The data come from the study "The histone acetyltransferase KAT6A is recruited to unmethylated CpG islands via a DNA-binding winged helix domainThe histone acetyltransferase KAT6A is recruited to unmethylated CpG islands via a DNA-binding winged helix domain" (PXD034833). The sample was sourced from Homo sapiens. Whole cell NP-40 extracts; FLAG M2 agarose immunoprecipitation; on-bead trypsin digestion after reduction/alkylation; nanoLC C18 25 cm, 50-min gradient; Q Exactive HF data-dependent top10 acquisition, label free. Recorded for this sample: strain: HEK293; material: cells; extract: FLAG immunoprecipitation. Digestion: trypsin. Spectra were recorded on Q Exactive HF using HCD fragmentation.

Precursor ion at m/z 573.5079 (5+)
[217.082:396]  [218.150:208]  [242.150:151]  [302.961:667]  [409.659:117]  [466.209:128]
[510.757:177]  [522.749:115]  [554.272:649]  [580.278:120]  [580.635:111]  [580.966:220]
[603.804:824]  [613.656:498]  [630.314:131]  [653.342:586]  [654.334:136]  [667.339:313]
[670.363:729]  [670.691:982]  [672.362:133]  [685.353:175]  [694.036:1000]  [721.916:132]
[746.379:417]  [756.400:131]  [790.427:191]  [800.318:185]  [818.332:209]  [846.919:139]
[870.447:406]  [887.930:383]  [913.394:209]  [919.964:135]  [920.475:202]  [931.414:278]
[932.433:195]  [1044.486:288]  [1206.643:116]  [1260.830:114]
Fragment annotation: 694.036 (y19+++) | 670.363 (y18+++) | 613.656 (y16+++) | 870.447 (y15++) | 667.339 (b7-H2O+) | 580.966 (y15+++ M+1) | 218.150 (y2+) | 790.427 (y14++) | 685.353 (b7+) | 242.150 (b2+) | 919.964 (y16++) | 672.362 (y12++) | 580.635 (y15+++)
Top candidate: LQGEGLSVAGIVC(+57.02)HVGKAEDREQLVAK
ID confidence: 90%
Other contenders: n/a
Formula: C122H207N37O40S
Error: +0.3 ppm
Intensity explained: 35%
Bond coverage: 9 of 26
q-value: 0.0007
Order not fixed by the main ion series: L1-Q2, G3-S7, G10-I11, H14-V15, G16-V25, A26-K27